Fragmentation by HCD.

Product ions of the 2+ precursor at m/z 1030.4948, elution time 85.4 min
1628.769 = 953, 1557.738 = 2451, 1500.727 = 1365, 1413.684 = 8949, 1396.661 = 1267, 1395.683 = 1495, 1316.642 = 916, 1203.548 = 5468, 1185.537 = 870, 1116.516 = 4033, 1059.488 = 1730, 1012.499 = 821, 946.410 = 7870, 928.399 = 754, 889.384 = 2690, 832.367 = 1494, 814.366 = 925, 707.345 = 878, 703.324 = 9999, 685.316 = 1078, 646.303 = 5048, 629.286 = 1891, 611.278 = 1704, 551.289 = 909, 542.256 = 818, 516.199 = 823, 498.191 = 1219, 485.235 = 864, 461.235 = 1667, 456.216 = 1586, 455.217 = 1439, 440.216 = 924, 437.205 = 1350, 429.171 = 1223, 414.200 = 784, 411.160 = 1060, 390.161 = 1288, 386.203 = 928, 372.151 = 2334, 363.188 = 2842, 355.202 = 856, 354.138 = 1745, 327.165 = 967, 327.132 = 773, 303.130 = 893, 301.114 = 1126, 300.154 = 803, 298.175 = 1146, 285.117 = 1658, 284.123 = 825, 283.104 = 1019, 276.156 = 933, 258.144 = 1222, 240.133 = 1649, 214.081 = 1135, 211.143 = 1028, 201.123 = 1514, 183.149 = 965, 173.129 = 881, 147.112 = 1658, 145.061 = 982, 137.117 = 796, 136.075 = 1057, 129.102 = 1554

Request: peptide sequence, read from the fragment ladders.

The precursor m/z of 1030.4948 at charge 2+ translates to a neutral mass of 2058.975 Da.

Start at 19.018 (water plus a proton) and follow the y series from the C-terminus:
y1 147.112: +128.094 = K
y2 276.156: +129.044 = E
y3 363.188: +87.032 = S
y? 646.303: +283.115 = maybe P + W; order not shown
y? 703.324: +57.021 = G
y? 832.367: +129.043 = E
y? 889.384: +57.017 = G
y? 946.410: +57.026 = G
y? 1059.488: +113.078 = L/I
y? 1116.516: +57.028 = G
y? 1203.548: +87.032 = S
y? 1316.642: +113.094 = L/I
y? 1413.684: +97.042 = P
y? 1500.727: +87.043 = S
y? 1557.738: +57.011 = G
y? 1628.769: +71.031 = A
From the final y ion to the full peptide (MH+): 431.21 = a gap (residues unknown)

b series, reading in from the N-terminus, initial value a proton (1.007):
b2 201.123: +200.116 = maybe L/I + S, or T + V; order not shown
b3 258.144: +57.021 = G

Between the cleavages of b 258.144 and y 1628.769, by the precursor mass: 174.08 = a gap consistent with S + S

Combined: <gap 200.116>G<gap 174.08>AGSPLSGLGGEG<gap 283.115>SEK. These steps give only the mass of each gap. Leu and Ile weigh the same, so both are written L.

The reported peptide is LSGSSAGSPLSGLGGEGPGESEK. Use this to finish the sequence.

200.116 Da is LS, whose residues add up to 200.116.
174.08 Da is SS, whose residues add up to 174.064.
283.115 Da is PGE, whose residues add up to 283.117.
The peptide's calculated mass is 2058.971 Da.

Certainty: 0.99
Assigned peaks: y1-H2O = 129.102, internal SG = 145.061, y1 = 147.112, a2 = 173.129, internal PL-CO = 183.149, b2 = 201.123, internal PL = 211.143, b3-H2O = 240.133, b3 = 258.144, y2 = 276.156, internal EGP = 284.123, internal SPL = 298.175, internal GGEG = 301.114, internal GSSA = 303.130, b4-H2O = 327.165, y3 = 363.188, b5-H2O = 414.200, b6-H2O = 485.235, b7-H2O = 542.256, b8-H2O = 629.286, y6 = 646.303, y7-H2O = 685.316, y7 = 703.324, y15^2+ = 707.345, y8 = 832.367, y9 = 889.384, y10-H2O = 928.399, y10 = 946.410, y11 = 1059.488, y12 = 1116.516, y13-H2O = 1185.537, y13 = 1203.548, y14 = 1316.642, y15-H2O = 1395.683, b17-H2O = 1396.661, y15 = 1413.684, y16 = 1500.727, y17 = 1557.738, y18 = 1628.769